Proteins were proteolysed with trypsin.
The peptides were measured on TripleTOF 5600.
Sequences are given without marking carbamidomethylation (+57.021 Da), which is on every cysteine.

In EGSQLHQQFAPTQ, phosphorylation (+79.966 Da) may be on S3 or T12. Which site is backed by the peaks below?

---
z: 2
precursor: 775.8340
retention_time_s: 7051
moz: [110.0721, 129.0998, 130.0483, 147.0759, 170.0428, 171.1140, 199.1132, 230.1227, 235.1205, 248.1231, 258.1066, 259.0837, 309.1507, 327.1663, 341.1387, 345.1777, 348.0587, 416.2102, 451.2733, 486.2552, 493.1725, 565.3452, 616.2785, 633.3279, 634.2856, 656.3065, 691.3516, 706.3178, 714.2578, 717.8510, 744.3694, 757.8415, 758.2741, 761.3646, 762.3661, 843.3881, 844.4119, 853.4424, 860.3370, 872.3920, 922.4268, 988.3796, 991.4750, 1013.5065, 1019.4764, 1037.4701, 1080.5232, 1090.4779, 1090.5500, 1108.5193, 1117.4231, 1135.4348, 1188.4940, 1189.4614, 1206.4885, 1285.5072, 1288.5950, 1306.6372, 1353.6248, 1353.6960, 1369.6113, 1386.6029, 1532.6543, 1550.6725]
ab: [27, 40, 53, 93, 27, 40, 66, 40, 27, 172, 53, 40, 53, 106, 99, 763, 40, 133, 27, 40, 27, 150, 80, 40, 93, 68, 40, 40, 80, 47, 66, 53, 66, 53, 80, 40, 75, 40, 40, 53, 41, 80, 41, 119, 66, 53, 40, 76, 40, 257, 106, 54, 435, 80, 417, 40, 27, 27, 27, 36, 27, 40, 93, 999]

Localized to S3: EGS[Phospho]QLHQQFAPTQ. Take y2+ at 248.1231, y3+ at 345.1777 and b10+ at 1206.4885: this evidence fits S3 and not T12.

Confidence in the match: 0.99
Peak labels: 110.0721 [imm. H]; 130.0483 [y1-NH3+]; 147.0759 [y1+]; 248.1231 [y2+]; 327.1663 [y3-H2O+]; 345.1777 [y3+]; 416.2102 [y4+]; 634.2856 [b6-H3PO4+]; 691.3516 [y6+]; 714.2578 [b6-H2O+]; 762.3661 [b7-H3PO4+]; 860.3370 [b7+]; 988.3796 [b8+]; 1037.4701 [b9-H3PO4+]; 1108.5193 [b10-H3PO4+]; 1135.4348 [b9+]; 1188.4940 [b10-H2O+]; 1189.4614 [b10-NH3+]; 1206.4885 [b10+]; 1306.6372 [b12-H3PO4+]; 1386.6029 [b12-H2O+]